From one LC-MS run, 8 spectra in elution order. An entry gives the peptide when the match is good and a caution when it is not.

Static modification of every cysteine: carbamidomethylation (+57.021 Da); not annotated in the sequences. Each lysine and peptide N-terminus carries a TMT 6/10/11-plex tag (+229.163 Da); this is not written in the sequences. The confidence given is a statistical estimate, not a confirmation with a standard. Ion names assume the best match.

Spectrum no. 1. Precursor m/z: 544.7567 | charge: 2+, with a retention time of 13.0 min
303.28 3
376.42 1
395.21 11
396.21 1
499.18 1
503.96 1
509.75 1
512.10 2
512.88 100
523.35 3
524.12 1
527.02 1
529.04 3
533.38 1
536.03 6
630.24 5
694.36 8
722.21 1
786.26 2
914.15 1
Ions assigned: y3 +GYR (395.21), y3 isotope (396.21)
First choice: M[Oxidation]AMDGYR [low]; MAM[Oxidation]DGYR [very low]

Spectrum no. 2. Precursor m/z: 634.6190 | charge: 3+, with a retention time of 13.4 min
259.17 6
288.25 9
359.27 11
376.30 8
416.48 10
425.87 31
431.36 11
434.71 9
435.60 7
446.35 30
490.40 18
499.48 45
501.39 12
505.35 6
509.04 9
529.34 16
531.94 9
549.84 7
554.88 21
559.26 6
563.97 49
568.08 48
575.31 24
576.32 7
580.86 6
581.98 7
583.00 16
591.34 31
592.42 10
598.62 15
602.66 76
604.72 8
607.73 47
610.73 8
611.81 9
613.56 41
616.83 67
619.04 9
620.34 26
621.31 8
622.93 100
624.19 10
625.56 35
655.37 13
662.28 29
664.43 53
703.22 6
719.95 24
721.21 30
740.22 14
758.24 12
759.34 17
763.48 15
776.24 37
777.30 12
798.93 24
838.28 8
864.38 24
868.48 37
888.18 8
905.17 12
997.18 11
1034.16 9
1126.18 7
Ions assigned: y2 +LR (288.25), y3 +A (359.27), y4 +S (446.35), y5 +E (575.31), y6 +S (662.28), y7 +N (776.24), y10++ +M[Oxidation]EE (591.34), b2 +M[Oxidation]Q (505.35), b3 +D (620.34), b4 +T (721.21), b5 +M[Oxidation] (868.48), b7++ +EE (563.97), b9++ +NS (664.43), b13++ (864.38), b4-H2O (703.22), b7-H2O++ (554.88), b8-H2O++ (611.81), b9-H2O++ (655.37), b10-H2O++ (719.95), b12-H2O++ (798.93), y13++ or b11-H2O++ (763.48), y5 isotope (576.32), b3 isotope (621.31), y7 isotope (777.30)
First choice: M[Oxidation]QDTM[Oxidation]EENSESALR [high]

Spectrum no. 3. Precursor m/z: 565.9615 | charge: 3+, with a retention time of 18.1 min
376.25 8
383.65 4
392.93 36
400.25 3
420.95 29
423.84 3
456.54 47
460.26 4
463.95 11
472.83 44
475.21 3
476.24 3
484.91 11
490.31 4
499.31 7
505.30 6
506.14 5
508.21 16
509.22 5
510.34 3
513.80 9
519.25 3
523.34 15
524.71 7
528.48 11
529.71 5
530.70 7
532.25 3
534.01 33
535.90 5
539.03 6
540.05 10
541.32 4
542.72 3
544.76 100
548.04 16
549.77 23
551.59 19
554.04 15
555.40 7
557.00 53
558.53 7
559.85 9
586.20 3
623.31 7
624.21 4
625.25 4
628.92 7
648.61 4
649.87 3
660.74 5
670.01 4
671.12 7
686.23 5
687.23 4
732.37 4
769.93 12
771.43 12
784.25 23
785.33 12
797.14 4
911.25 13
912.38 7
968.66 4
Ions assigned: y1 +K (376.25), y6++ (456.54), b5++ (392.93), a3 (523.34)
First choice: M[Oxidation]SSSM[Oxidation]VFTTSK [low]; ENVGGPGAPEGTPAGR isolated at M+1 [very low]

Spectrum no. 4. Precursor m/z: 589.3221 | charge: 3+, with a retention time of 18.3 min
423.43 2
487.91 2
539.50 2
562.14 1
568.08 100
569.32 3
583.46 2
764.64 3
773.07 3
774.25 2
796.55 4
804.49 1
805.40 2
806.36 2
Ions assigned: y5++ (423.43), y6++ +E (487.91), b10++ (796.55), precursor-H2O+++ (583.46)
First choice: SQAM[Oxidation]EELKAER [fairly high]

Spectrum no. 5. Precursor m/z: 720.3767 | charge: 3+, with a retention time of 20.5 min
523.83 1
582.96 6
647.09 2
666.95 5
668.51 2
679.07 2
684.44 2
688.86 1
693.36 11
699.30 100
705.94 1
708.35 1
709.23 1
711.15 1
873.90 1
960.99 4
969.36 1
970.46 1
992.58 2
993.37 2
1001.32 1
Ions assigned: b12++ (993.37)
First choice: KSM[Oxidation]YEEEINETRR [low]

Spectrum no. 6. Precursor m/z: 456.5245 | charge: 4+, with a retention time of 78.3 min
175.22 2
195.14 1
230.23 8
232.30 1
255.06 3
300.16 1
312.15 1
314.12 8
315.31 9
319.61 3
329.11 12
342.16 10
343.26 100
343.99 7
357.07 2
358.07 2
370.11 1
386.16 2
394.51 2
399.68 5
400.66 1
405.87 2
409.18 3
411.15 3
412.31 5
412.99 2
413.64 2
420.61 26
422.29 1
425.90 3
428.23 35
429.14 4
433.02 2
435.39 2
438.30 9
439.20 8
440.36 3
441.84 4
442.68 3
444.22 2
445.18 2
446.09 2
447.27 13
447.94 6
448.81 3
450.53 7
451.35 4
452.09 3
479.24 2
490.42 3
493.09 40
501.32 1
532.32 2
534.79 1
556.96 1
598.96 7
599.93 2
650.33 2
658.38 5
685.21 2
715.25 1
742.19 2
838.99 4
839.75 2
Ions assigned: y3 +IFR (435.39), y5++ +SY (343.26), y7++ +PG (420.61), y8++ +K (598.96), b2 +FI (490.42), b3++ +H (314.12), b4++ +K (493.09)
First choice: FIHKPGSYIFR [high]

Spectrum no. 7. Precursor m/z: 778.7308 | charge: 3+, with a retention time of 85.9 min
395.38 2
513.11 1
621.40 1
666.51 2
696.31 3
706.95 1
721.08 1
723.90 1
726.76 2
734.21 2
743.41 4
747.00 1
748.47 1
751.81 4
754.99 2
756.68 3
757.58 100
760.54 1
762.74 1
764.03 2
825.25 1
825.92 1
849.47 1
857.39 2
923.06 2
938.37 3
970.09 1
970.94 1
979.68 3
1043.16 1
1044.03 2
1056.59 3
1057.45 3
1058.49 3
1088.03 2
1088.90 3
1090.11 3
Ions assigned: y11++ (756.68), y14++ +LFW (979.68), b10++ (857.39)
First choice: M[Oxidation]LFWACSTNKPEGYR [fairly high]

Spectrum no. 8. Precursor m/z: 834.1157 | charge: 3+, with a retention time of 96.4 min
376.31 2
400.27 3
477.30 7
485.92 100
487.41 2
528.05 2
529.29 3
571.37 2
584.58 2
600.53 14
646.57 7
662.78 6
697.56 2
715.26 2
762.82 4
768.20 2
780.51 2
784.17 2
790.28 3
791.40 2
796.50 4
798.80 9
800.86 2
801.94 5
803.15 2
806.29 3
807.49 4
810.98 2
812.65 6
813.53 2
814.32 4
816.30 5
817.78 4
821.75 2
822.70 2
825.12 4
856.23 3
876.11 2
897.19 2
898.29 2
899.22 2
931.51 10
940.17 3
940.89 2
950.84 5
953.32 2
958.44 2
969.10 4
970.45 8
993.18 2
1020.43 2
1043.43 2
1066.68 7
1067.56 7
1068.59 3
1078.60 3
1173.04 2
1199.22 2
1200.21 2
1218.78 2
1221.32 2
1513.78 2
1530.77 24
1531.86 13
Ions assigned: y3 +PQR (400.27), y6 +FLR (816.30), y8 +PG (970.45), y8++ (485.92), y21++ (1078.60), b3 +DAL (529.29), b4 +A (600.53), b14 (1530.77), b15++ +P (814.32), y9-H2O (1067.56), b14 isotope (1531.86)
First choice: DALAPPQANGGPPDPGFLRPQR [high]

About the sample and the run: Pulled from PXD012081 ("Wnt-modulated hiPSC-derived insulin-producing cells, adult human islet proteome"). Organism of origin: Homo sapiens. Experimental condition: run type: fraction series; material: hiPSC-derived pancreatic endocrine cells and adult pancreatic islets (mixed in TMT pool); extract: basic pH reversed-phase peptide fraction. Proteolytic enzyme: trypsin. The measurements used Orbitrap Fusion as the mass spectrometer and CID for fragmentation. Expect fragment mass errors of up to 0.5 m/z.